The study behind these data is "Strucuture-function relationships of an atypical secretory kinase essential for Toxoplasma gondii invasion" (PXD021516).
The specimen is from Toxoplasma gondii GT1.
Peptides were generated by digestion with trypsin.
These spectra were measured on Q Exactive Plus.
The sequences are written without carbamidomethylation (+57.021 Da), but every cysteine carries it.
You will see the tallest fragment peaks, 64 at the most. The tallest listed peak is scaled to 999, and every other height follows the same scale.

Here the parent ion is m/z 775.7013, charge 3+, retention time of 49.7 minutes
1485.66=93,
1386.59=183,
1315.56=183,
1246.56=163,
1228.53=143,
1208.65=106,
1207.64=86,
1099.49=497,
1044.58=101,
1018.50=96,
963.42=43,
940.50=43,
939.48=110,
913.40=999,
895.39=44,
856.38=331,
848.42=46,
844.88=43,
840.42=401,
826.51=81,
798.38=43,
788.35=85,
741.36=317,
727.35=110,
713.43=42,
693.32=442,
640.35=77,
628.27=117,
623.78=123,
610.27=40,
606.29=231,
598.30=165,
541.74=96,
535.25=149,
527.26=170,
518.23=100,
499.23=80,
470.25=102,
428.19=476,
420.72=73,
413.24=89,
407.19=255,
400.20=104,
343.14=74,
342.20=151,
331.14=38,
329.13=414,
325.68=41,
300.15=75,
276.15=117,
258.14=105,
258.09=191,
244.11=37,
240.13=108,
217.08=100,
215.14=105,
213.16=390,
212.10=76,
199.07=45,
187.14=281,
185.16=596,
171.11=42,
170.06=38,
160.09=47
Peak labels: 276.15 y2+, 407.19 y3+, 535.25 y4+, 606.29 y5+, 693.32 y6+, 856.38 y7+, 913.40 y8+, 1099.49 y9+, 1228.53 y10+, 1315.56 y11+, 1386.59 y12+, 1485.66 y13+, 213.16 b2+, 342.20 b3+, 413.24 b4+, 741.36 b7+, 840.42 b8+, 258.14 y2-H2O+, 518.23 y4-NH3+, 895.39 y8-H2O+, 541.74 y9-NH3++, 185.16 a2+, 171.11 internal AV, 199.07 internal SE-H2O, 217.08 internal SE, 244.11 internal WG, 258.09 internal PC, 300.15 internal VEA, 329.13 internal APC, 331.14 internal CAV, 428.19 internal PCAV, 527.26 internal PCAVV, 598.30 internal PCAVVA
Ranked matches:
* LVEAPCAVVASEWGYSAQMEK - almost certain, 99%
Modifications: only the fixed ones
Elemental formula: C102H157N25O33S2
Monoisotopic mass: 2324.0817 Da
Precursor mass error: +0.2 ppm
Bond coverage: 16 of 20
From protein: Putative heat shock protein 90 (TGGT1_244560, S7VTT7)
Taxon: Toxoplasma gondii
Observed mass: 2324.082 Da
Residues the ladder does not order: L1-V2, P5-A7, E20-K21